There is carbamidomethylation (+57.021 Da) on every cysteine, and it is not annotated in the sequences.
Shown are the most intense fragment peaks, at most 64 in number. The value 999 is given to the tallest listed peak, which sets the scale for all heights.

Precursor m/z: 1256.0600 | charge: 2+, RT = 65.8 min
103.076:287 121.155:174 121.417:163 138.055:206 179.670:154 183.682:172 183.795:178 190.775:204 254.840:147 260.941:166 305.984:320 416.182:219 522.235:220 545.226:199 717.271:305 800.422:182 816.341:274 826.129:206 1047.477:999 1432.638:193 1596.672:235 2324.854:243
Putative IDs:
#1 [Acetyl]-MELEDGVVYQEEPGGSGAVMSER (prob. 90%)
Chemical formula: C104H163N27O41S2
Precursor mass error: +4.5 ppm
Matched intensity: 45%
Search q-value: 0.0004
Organism: Homo sapiens
Observed mass: 2510.105 Da
Marked peaks: 522.235: y4, 1047.477: y11, 1596.672: y15, 416.182: b3, 545.226: b4, 717.271: b6, 816.341: b7

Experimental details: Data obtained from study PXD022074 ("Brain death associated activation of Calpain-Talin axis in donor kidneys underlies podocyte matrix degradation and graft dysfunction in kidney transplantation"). In terms of species, the sample is from Homo sapiens. Experimental condition: run type: fraction series; material: kidney cortex biopsy, pooled; fraction: gel slice 06. Protease: trypsin. Instrument used: Q Exactive HF.